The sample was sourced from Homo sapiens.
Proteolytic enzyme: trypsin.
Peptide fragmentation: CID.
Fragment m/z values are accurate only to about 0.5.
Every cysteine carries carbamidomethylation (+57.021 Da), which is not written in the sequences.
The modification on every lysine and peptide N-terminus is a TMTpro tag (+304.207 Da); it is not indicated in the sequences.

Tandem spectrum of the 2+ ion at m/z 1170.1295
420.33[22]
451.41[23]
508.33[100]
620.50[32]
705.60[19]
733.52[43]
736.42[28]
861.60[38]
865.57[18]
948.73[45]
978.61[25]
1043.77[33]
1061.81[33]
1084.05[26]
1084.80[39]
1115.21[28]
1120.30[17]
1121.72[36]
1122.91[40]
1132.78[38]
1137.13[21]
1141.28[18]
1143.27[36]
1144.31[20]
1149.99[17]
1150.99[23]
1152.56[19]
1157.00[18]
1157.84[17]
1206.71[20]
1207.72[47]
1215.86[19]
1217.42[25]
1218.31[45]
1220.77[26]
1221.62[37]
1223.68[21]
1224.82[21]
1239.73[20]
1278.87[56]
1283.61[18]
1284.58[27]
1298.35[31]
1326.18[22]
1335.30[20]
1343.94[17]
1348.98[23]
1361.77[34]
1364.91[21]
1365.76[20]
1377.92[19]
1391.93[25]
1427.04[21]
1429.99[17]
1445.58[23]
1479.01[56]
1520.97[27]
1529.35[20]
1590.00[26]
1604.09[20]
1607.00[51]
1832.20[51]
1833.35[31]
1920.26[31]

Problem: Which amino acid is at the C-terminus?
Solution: Arginine (R)

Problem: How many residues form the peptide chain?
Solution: 18 residues in total.

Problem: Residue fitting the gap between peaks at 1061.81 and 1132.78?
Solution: A gap of 70.97 fits alanine (A), residue mass 71.04.

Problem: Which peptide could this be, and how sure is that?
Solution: DSLIQSLATQLELDGFER
Probability: 99%

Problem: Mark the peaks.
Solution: y3 +FER = 451.41 | y4 +G = 508.33 | y6 +LD = 736.42 | y7 +E = 865.57 | y8 +L = 978.61 | y10 +TQ = 1207.72 | y11 +A = 1278.87 | y12 +L = 1391.93 | y13 +S = 1479.01 | y14 +Q = 1607.00 | y17 +SLI = 1920.26 | b1 +D = 420.33 | b3 +SL = 620.50 | b4 +I = 733.52 | b5 +Q = 861.60 | b6 +S = 948.73 | b7 +L = 1061.81 | b8 +A = 1132.78 | b10 +TQ = 1361.77 | b12 +LE = 1604.09 | b14 +LD = 1832.20 | y14-NH3 = 1590.00 | b7-H2O = 1043.77 | b9-H2O = 1215.86 | b10-H2O = 1343.94 | a4 = 705.60 | b14 M+1 = 1833.35

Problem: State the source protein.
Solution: DNA repair protein RAD50 (RAD50, Q92878), residues 368 to 385.

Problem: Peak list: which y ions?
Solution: y3, y4, y6, y7, y8, y10, y11, y12, y13, y14 and y17.